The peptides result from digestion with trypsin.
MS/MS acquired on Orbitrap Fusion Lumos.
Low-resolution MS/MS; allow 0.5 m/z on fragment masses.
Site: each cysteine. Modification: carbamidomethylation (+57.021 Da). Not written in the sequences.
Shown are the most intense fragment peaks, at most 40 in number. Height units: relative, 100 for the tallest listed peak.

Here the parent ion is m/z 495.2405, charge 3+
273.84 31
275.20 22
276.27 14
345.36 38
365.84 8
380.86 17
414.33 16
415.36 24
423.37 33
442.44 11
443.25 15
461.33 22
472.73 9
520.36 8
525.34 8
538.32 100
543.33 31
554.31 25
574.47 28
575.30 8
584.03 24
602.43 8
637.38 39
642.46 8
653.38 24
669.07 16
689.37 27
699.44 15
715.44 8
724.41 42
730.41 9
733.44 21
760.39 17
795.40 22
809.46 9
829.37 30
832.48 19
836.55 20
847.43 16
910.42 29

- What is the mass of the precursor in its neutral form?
  It is 1482.700 Da, since (m/z − 1.00728) × 3 gives that value.

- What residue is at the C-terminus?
  Arginine (R).

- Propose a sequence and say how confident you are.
  HHWIDASVDTFR
Reliability: 99%

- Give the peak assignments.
    423.37 y3
  538.32 y4
  637.38 y5
  724.41 y6
  795.40 y7
  910.42 y8
  275.20 b2
  461.33 b3
  574.47 b4
  689.37 b5
  345.36 b5++
  760.39 b6
  380.86 b6++
  847.43 b7
  520.36 y4-H2O
  443.25 b3-H2O
  415.36 b7-H2O++
  575.30 b4 13C